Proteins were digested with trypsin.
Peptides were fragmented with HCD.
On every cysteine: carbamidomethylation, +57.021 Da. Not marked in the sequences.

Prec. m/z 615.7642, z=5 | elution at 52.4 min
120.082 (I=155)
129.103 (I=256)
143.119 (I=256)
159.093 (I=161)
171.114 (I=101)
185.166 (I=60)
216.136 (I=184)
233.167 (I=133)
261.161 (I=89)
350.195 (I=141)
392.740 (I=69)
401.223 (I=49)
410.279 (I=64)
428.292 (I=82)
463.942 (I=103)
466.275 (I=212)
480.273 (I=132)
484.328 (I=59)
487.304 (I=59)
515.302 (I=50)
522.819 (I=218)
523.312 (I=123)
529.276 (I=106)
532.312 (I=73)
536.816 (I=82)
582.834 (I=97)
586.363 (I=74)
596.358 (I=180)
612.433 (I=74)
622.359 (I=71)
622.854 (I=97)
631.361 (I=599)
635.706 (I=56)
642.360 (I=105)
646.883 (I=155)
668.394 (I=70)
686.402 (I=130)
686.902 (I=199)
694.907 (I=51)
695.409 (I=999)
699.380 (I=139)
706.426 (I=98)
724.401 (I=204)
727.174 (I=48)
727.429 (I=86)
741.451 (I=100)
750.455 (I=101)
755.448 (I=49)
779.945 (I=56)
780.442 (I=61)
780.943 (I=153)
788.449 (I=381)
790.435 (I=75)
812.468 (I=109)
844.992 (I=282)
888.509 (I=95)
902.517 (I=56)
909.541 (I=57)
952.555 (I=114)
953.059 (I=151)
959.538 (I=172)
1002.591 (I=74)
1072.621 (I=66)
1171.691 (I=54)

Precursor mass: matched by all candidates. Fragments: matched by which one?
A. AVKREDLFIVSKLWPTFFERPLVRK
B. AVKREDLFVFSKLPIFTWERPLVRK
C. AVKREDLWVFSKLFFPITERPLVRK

Candidate A. The number of matched b and y ions is 19 for A, 6 for B and 5 for C.

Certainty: near certain, 99%
What each peak is: imm(F) (120.08); y1-H2O (129.10); a2 (143.12); imm(W) (159.09); b2 (171.11); int(SK) (216.14); int(LF-CO) (233.17); int(LF) (261.16); b6^2+ (350.20); int(IVSK) (428.29); y11^3+ (463.94); b8^2+ (480.27); int(SKLW) (515.30); y8^2+ (522.82); int(KRED) (529.28); b9^2+ (536.82); y9^2+ (596.36); y10^2+ (646.88); y16^3+ (668.39); y11-H2O^2+ (686.40); y11-NH3^2+ (686.90); y11^2+ (695.41); b6 (699.38); b13-H2O^2+ (741.45); b13^2+ (750.46); y12^2+ (788.45); b7 (812.47); y13^2+ (844.99); y15^2+ (952.56); y15^2+ iso1 (953.06); b8 (959.54); b9 (1072.62); b10 (1171.69)